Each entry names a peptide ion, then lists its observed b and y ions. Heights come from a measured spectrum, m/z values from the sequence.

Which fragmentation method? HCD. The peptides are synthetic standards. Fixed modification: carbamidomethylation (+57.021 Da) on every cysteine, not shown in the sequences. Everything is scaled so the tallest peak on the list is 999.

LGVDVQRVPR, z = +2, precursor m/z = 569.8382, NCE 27
171.1128	50	b2
175.1190	120	y1
270.1812	50	b3
272.1717	170	y2
371.2401	80	y3
377.7378	999	y6++
435.2512	60	y7++
484.2766	20	b5
484.7854	50	y8++
513.2961	80	y9++
612.3351	20	b6
655.3998	20	y5
768.4363	60	b7
867.5047	170	b8

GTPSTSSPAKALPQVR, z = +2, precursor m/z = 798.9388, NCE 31
159.0764	20	b2
175.1190	80	y1
256.1292	20	b3
343.1612	20	b4
490.3060	70	y9++
499.2987	180	y4
533.8220	50	y10++
577.3380	20	y11++
612.3828	80	y5
627.8619	100	y12++
671.3779	50	y13++
683.4199	150	y6
719.9042	999	y14++
770.4281	60	y15++
811.5148	80	y7
882.5519	60	y8
979.6047	509	y9
985.4949	20	b11
1066.6367	170	y10
1098.5790	40	b12
1153.6688	180	y11
1254.7164	80	y12
1341.7485	90	y13
1438.8013	50	y14

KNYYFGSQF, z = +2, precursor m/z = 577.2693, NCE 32
166.0863	999	y1
243.1452	130	b2
294.1448	190	y2
358.6738	40	b5++
381.1768	30	y3
387.1845	60	b6++
406.2085	260	b3
430.7005	60	b7++
438.1983	40	y4
569.2719	589	b4
585.2667	60	y5
716.3402	420	b5
773.3617	430	b6
860.3937	300	b7
988.4523	200	b8

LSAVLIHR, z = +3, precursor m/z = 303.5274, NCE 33
156.5926	30	y2++
175.1190	999	y1
201.1234	20	b2
213.1346	10	y3++
269.6766	40	y4++
312.1779	380	y2
371.2289	10	b4
425.2619	599	y3
538.3460	799	y4
637.4144	280	y5
708.4515	20	y6